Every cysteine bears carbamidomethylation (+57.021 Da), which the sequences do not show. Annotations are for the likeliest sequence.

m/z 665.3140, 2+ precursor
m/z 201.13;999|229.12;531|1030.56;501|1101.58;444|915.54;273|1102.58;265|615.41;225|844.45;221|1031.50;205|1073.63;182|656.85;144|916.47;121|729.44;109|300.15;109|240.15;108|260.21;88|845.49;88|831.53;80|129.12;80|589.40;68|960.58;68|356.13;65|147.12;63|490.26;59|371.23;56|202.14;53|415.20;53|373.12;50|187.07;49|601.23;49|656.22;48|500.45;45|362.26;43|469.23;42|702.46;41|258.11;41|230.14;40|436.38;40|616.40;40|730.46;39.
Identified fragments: 147.12 [y1 +K] | 260.21 [y2 +L] | 615.41 [y5 +PEE] | 729.44 [y6 +N] | 844.45 [y7 +D] | 915.54 [y8 +A] | 1030.56 [y9 +D] | 1101.58 [y10 +A] | 229.12 [b2 +DL] | 300.15 [b3 +A] | 415.20 [b4 +D] | 601.23 [b6 +AD] | 129.12 [y1-H2O] | 371.23 [y3-H2O] | 500.45 [y4-H2O] | 469.23 [b5-NH3] | 201.13 [a2] | 616.40 [y5 M+1] | 730.46 [y6 M+1] | 845.49 [y7 M+1] | 916.47 [y8 M+1] | 1031.50 [y9 M+1] | 1102.58 [y10 M+1]
Top hit: DLADADNPEELK, probability 99%
Chemical formula: C55H88N14O24
Monoisotopic mass: 1328.6096 Da
Mass error: +2.9 ppm
Bond coverage: 8 of 11
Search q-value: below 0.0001
From protein: Carboxyl transferase (Nmar_0272, A9A340)
Neutral mass: 1328.613 Da
Residues the ladder does not order: D1-L2, P8-E10

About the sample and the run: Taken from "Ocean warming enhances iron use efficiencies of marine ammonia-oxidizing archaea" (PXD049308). Source species: Nitrosopumilus maritimus SCM1. Recorded for this sample: strain: SCM1; material: whole cells; medium: trace metal clean medium with 1 mM ammonia. Cleaved with trypsin. Instrument used: Orbitrap Fusion. Low-resolution MS/MS; allow 0.5 m/z on fragment masses.